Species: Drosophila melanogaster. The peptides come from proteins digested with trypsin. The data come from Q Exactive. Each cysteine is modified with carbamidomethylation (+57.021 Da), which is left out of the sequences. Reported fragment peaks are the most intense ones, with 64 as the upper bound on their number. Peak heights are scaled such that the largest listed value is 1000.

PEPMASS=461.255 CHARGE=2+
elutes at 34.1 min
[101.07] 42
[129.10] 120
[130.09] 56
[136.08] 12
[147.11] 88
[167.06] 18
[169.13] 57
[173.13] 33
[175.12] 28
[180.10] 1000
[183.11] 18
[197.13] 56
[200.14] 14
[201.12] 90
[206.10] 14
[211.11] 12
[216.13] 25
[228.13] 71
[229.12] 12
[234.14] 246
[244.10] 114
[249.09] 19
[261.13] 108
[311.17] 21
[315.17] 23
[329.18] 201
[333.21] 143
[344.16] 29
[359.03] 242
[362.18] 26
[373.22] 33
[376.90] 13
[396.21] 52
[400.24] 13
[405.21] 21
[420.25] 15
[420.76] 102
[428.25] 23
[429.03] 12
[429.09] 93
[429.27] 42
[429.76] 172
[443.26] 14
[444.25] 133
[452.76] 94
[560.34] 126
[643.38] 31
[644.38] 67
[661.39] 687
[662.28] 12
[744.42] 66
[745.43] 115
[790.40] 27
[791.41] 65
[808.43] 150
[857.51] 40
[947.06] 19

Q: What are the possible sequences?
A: LM[+15.9949]TVQVSK - confident, 99%

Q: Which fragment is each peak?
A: imm(Q) = 101.07; y1-H2O = 129.10; y1-NH3 = 130.09; y1 = 147.11; b2-CH4SO = 197.13; y2-H2O = 216.13; y2 = 234.14; b2 = 261.13; int TVQ-H2O = 311.17; int QVS = 315.17; int TVQ = 329.18; y3 = 333.21; b3-H2O = 344.16; b3 = 362.18; int TVQV = 428.25; y4-H2O = 443.26; y4-NH3 = 444.25; y5 = 560.34; y6-H2O = 643.38; y6 = 661.39; y7-CH4SO = 744.42; y7 = 808.43